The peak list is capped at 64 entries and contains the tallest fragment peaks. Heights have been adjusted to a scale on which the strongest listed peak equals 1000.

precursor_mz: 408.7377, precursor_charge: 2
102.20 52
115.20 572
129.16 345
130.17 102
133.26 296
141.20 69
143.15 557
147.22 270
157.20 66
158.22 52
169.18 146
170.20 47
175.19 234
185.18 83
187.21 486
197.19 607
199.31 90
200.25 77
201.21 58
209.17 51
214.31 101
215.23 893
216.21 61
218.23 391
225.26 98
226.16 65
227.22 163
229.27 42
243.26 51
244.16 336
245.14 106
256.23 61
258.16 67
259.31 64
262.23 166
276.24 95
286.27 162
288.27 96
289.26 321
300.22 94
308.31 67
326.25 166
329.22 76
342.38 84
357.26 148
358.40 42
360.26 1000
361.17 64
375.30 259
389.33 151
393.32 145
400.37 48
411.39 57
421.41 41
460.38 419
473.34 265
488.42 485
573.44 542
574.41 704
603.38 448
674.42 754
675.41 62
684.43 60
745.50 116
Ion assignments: 115.20 [a2], 143.15 [b2], 157.20 [y1-H2O], 175.19 [y1], 244.16 [b3], 286.27 [y2-H2O], 357.26 [b4], 358.40 [b4+i], 460.38 [y3], 573.44 [y4], 674.42 [y5], 675.41 [y5+i], 745.50 [y6]
Assignment: AATLRER
Conf.: likely
Runners-up: none found
Observed mass: 815.461 Da

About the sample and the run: Proteolysis: trypsin. Measured on Orbitrap Fusion Lumos. Fragment masses are of low resolution, good to about 0.5 m/z.